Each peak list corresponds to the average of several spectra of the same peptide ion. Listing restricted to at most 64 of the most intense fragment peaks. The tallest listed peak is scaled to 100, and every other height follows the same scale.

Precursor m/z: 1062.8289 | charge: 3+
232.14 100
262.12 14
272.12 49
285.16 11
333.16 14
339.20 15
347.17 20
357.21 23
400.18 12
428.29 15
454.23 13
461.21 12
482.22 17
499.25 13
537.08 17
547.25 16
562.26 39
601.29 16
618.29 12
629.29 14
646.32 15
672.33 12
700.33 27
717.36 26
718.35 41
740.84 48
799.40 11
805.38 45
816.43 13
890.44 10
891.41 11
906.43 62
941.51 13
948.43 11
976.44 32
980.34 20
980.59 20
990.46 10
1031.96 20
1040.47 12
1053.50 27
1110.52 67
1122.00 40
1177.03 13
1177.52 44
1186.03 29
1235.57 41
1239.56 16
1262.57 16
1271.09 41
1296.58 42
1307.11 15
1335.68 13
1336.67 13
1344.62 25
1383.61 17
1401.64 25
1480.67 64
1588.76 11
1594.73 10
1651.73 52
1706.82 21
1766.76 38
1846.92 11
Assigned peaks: 232.14 = y2; 347.17 = y3; 461.21 = y4; 562.26 = y5; 718.35 = y7; 805.38 = y8; 906.43 = y9; 1053.50 = y10; 1110.52 = y11; 1239.56 = y12; 1296.58 = y13; 1383.61 = y14; 1480.67 = y15; 740.84 = y15++; 1651.73 = y17; 1766.76 = y18; 976.44 = y20++; 1040.47 = y21++; 1122.00 = y22++; 1186.03 = y23++; 1271.09 = y25++; 1344.62 = y26++; 1401.64 = y27++; 272.12 = b3; 499.25 = b5; 646.32 = b6; 717.36 = b7; 816.43 = b8; 1706.82 = b16; 547.25 = y11-NH3++; 1031.96 = y21-NH3++; 1177.03 = y23-H2O++; 1177.52 = y23-NH3++; 1262.57 = y25-NH3++; 482.22 = b5-NH3; 629.29 = b6-NH3; 700.33 = b7-NH3; 799.40 = b8-NH3; 262.12 = internal-NF; 285.16 = internal-GLN; 333.16 = internal-NFA; 400.18 = internal-DGLN
Shortlist: {"VDGLNFAVQYQGKN[Deamidated]GNPSGEGFTSGVTNN[Deamidated]GR": "very likely"}
Mods: deamidation on N14 and deamidation on N29 | Theoretical neutral mass: 3185.4650 Da | Intensity explained: 79% | Bond coverage: 24 of 30 | Protein's organism: Escherichia coli | Residues the ladder does not order: V1-G3, G12-K13, G15-N16, G25-V26, G30-R31

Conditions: Biological source: Escherichia coli. Frag. method: HCD.